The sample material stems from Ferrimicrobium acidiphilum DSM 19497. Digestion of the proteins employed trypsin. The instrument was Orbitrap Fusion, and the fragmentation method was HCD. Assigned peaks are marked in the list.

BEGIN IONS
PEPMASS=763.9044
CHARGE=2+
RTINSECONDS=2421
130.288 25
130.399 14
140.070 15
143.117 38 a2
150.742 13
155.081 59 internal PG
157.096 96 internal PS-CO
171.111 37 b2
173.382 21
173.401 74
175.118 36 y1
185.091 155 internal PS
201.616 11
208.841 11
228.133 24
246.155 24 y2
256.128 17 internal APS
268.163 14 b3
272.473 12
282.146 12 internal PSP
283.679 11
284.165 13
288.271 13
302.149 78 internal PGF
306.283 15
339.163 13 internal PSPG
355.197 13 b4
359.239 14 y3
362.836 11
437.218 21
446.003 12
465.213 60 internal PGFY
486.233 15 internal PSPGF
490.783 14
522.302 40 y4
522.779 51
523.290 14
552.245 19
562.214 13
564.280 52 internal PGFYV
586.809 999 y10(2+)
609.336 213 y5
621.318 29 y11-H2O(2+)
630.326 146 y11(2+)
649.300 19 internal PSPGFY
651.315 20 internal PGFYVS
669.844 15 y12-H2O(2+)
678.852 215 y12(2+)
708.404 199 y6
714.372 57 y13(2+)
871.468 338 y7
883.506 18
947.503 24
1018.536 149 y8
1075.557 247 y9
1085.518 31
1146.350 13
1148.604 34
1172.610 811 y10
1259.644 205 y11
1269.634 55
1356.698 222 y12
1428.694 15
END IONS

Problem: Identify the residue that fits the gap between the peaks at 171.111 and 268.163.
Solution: The residue matching the gap of 97.052 is proline (P), residue mass 97.053.

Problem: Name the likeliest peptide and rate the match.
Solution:
* VAPSPGFYVSYIAR (high)

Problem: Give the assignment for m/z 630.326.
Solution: The peak at m/z 630.326 is assigned to y11(2+), which represents the last 11 residues (SPGFYVSYIAR), charge 2+.

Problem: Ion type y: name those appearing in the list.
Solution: y1, y2, y3, y4, y5, y6, y7, y8, y9, y10, y11, y12 and y13.

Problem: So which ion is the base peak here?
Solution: m/z 586.809, ion y10(2+), the last 10 residues (PGFYVSYIAR), charge 2+.

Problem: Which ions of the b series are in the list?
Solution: b2, b3 and b4.